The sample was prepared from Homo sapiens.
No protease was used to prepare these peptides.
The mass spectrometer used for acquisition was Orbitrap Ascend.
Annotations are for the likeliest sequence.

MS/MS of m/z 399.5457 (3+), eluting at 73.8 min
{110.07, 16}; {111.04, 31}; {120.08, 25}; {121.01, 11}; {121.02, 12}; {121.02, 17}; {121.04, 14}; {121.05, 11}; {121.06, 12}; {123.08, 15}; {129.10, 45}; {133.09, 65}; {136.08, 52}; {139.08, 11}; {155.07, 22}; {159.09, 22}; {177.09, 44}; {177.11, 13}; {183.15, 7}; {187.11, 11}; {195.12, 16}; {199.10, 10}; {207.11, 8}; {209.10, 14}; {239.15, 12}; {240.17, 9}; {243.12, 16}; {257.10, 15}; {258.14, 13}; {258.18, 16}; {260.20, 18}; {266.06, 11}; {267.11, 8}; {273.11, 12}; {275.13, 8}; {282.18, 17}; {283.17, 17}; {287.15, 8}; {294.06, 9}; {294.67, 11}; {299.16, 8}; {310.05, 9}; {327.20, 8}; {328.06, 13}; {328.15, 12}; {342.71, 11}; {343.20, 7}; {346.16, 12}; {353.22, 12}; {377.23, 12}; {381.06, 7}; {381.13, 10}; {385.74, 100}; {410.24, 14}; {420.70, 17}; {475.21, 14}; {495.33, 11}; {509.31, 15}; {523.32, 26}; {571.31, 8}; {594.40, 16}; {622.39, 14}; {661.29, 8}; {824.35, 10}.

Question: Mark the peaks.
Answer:
imm. Y	136.08
imm. W	159.09
y2	260.20
imm. H	110.07
b4	475.21
b2	209.10
b3-H2O	328.15
b3	346.16
b6	824.35
b5	661.29

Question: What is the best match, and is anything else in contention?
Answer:
- AHHEWYLKI [99%]

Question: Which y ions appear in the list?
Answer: y2.

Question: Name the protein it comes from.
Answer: Vacuolar protein sorting-associated protein 11 homolog (VPS11, Q9H270), residues 510 to 518.

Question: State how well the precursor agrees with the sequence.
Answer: The m/z should be 399.5452 in theory, so the error is +1.2 ppm.